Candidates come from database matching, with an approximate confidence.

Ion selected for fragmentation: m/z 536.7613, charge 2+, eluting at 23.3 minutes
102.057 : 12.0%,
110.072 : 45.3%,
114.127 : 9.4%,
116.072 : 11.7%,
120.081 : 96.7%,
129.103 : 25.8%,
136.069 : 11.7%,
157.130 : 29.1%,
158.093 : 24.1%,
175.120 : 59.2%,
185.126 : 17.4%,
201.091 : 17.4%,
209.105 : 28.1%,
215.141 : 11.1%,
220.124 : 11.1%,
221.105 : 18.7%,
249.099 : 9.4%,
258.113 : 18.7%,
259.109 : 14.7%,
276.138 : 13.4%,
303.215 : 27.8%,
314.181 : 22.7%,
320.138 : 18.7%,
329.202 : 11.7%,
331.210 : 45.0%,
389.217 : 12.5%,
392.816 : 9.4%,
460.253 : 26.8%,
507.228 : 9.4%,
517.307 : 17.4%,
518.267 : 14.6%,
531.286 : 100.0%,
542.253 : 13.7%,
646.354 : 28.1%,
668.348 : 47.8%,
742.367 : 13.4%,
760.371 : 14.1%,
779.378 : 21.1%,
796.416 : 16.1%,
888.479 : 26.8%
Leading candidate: [Acetyl]-SFQHAEGVR
Estimated confidence: 0.99
Calculated mass: 1071.5098 Da; Precursor mass error: -1.6 ppm; Intensity explained: 56%; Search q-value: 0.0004; Source protein: Uncharacterized protein (Cgl2717, Q8NM63); Location: 2-10; Stretches of unproven order: S1-F2, G7-V8
Ions assigned: imm. H at 110.072, imm. F at 120.081, y1-NH3 at 158.093, y1 at 175.120, int(HA) at 209.105, b2-H2O at 259.109, y3-NH3 at 314.181, y3 at 331.210, y4 at 460.253, y5 at 531.286, y6 at 668.348, y7-NH3 at 779.378, y7 at 796.416

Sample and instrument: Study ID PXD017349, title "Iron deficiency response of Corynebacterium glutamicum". The biological material was derived from Corynebacterium glutamicum ATCC 13032. The sample: strain: ATCC 13032; genotype: wild type; material: cells; medium: glucose minimal medium; time: late exponential phase; treatment: regular iron; dose: 36 µM iron. Digestion protease: trypsin. The spectra were recorded on TripleTOF 6600.